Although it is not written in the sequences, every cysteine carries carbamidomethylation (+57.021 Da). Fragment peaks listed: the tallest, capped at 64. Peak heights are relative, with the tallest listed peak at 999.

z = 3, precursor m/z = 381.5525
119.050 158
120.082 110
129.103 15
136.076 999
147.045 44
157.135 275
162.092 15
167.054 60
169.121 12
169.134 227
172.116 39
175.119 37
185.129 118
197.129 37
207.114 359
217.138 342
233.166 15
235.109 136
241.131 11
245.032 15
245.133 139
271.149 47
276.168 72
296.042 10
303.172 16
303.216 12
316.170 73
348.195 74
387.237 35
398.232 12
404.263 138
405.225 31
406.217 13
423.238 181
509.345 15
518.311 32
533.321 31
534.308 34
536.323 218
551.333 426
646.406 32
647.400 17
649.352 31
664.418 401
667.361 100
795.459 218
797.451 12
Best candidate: YAIMLFTRK
P(correct): 0.99
Runners-up: none close
Mods: none; Calculated mass: 1141.6318 Da; Intensity explained: 76%; From protein: GTPase IMAP family member 8 (GIMAP8, Q8ND71); Measured neutral mass: 1141.636 Da; Residues whose order the peaks leave open: Y1-A2, R8-K9
Assignments: 136.076 -> immonium Y, 551.333 -> y4, 664.418 -> y5, 207.114 -> a2, 217.138 -> internal IM-28, 157.135 -> internal AI-28, 795.459 -> y6, 245.133 -> internal IM, 404.263 -> y3, 235.109 -> b2, 185.129 -> internal AI, 120.082 -> immonium F, 348.195 -> b3, 316.170 -> internal AIM, 276.168 -> y4^2+, 387.237 -> y3-17, 534.308 -> y4-17, 518.311 -> internal LFTR, 646.406 -> y5-18, 533.321 -> y4-18, 405.225 -> internal FTR, 647.400 -> y5-17, 129.103 -> y1-18, 303.216 -> y2, 398.232 -> y6^2+

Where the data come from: Origin (species): Homo sapiens. Peptides were generated by digestion with trypsin. Precursor fragmentation: HCD.